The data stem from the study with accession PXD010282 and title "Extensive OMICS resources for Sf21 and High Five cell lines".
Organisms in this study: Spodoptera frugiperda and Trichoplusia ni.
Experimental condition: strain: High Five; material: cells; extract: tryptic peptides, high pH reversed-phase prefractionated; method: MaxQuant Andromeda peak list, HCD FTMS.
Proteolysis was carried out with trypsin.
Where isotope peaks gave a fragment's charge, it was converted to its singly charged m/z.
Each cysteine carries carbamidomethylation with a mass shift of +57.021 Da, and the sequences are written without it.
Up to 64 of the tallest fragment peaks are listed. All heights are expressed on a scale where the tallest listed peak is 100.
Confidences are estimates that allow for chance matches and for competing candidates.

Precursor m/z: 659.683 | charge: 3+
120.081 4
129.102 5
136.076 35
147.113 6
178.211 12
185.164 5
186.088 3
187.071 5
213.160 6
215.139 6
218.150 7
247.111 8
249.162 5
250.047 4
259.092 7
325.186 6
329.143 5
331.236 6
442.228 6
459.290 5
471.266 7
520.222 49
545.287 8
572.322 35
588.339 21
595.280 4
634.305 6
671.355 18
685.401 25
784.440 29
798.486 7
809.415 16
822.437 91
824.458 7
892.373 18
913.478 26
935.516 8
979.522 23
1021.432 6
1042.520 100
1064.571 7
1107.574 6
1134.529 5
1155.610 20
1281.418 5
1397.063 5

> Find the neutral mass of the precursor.
1976.027 Da, calculated as (m/z − 1.00728) × 3.

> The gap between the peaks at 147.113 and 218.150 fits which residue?
The step is 71.037; alanine (A) has residue mass 71.037 and matches it.

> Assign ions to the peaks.
y1+ = 147.113 | y2+ = 218.150 | y3+ = 331.236 | y4+ = 459.290 | y5+ = 588.339 | y7+ = 822.437 | y8+ = 935.516 | y9+ = 1064.571 | b6+ = 671.355 | b7+ = 784.440 | b8+ = 913.478 | b9+ = 1042.520 | b10+ = 1155.610 | y1-H2O+ = 129.102 | int EE = 259.092 | int PVQ = 325.186 | int AEQ = 329.143 | int AEQL = 442.228 | Y immonium = 136.076

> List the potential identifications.
KPVQMSIEEIYAEQLAK
Reliability: 99%
Other possibilities: none

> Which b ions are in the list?
b6, b7, b8, b9 and b10.

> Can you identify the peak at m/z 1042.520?
Peak at m/z 1042.520, assigned b9+: the first 9 residues (KPVQMSIEE), charge 1+.